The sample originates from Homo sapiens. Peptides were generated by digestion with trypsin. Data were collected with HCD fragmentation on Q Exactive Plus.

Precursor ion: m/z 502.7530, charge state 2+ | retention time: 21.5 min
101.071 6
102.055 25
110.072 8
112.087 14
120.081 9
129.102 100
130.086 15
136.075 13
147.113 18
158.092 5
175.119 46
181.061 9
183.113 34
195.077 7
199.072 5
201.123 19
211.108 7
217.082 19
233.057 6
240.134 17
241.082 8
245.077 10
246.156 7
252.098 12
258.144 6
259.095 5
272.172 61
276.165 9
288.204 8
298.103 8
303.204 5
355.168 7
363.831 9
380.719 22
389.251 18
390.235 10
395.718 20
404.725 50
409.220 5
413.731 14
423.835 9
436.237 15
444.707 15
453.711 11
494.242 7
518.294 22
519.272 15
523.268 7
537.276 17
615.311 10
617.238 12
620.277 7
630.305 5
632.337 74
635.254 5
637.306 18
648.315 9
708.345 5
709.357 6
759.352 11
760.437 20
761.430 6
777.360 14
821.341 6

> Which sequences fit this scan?
DEKNELTR
Certainty: confident
Could also be: none in contention

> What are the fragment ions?
* 102.055 = Imm-E
* 112.087 = Imm-R-NH3
* 158.092 = y1-NH3
* 175.119 = y1
* 217.082 = a2
* 245.077 = b2
* 276.165 = y2
* 380.719 = y6(2+)
* 389.251 = y3
* 436.237 = y7-H2O(2+)
* 494.242 = parent-NH3(2+)
* 518.294 = y4
* 615.311 = y5-NH3
* 632.337 = y5
* 760.437 = y6

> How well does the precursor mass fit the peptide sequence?
Referenced to the computed m/z of 502.7540, the error is -2.0 ppm.

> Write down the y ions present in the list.
y1, y2, y3, y4, y5 and y6.

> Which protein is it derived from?
E3 ubiquitin-protein ligase RBBP6 (RBBP6, Q7Z6E9), residues 1489 to 1496.

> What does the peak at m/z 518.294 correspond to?
m/z 518.294 is due to y4, that is, the last 4 residues (ELTR), charge 1+.